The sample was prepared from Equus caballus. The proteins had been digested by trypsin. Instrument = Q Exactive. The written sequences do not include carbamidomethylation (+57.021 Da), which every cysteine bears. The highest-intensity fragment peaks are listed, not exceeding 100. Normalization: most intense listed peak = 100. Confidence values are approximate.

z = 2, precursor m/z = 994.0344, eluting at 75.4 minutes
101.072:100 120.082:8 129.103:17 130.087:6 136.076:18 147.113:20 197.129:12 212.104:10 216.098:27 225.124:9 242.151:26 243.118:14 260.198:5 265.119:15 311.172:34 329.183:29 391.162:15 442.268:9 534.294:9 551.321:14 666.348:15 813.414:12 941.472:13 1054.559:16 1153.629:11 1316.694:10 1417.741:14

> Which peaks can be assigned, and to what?
| m/z | ion |
|---|---|
| 101.072 | immonium Q |
| 311.172 | b3-H2O+ |
| 329.183 | b3+ |
| 216.098 | internal SQ |
| 242.151 | internal QL |
| 147.113 | y1+ |
| 136.076 | immonium Y |
| 129.103 | y1-H2O+ |
| 1054.559 | y8+ |
| 666.348 | y5+ |
| 265.119 | internal TY |
| 391.162 | internal QFD |
| 551.321 | y4+ |
| 1417.741 | y11+ |
| 941.472 | y7+ |
| 813.414 | y6+ |
| 1153.629 | y9+ |
| 1316.694 | y10+ |
| 534.294 | y4-NH3+ |
| 442.268 | b4+ |
| 120.082 | immonium F |
| 130.087 | y1-NH3+ |
| 260.198 | y2+ |

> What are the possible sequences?
LSQLQTYVIQFDQYIK
Posterior probability: 0.98

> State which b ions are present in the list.
b3 and b4.